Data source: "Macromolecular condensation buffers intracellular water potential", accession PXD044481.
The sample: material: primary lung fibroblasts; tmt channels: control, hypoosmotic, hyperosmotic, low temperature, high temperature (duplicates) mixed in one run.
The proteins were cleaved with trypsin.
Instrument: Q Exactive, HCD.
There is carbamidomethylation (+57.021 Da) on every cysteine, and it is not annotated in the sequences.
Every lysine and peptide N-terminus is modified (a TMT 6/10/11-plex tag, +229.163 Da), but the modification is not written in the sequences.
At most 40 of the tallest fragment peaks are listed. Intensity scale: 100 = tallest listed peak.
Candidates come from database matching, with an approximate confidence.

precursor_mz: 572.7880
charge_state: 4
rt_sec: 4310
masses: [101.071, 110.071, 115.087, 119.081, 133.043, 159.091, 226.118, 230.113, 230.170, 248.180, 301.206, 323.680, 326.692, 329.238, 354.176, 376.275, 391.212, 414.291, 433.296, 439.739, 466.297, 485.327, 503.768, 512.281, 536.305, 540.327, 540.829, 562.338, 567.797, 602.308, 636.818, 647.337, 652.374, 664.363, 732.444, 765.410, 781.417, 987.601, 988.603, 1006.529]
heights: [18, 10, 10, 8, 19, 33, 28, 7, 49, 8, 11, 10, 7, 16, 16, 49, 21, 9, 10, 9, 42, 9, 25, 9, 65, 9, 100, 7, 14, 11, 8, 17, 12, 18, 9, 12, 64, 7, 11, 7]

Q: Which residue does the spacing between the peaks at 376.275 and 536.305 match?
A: With a residue mass of 160.031, cysteine (C) with carbamidomethylation matches the gap of 160.030.

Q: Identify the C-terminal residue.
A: Residue: lysine (K).

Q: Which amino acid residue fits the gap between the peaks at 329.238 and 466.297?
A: The separation is 137.059, consistent with histidine (H) at residue mass 137.059.

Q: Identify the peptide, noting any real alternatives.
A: VHWEPQQSCAATQCK, probability 0.99

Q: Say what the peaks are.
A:
y2+	536.305
b4+	781.417
whole tag	230.170
y1+	376.275
b2+	466.297
immonium W	159.091
internal PQ	226.118
b6++	503.768
b4++	391.212
immonium C(cam)	133.043
immonium Q	101.071
y3+	664.363
y3-NH3+	647.337
b1+	329.238
internal PQQ	354.176
b7++	567.797
b3+	652.374
y4+	765.410
b8-H2O++	602.308
immonium H	110.071
b5++	439.739
b3++	326.692
b6+	1006.529
internal TQ	230.113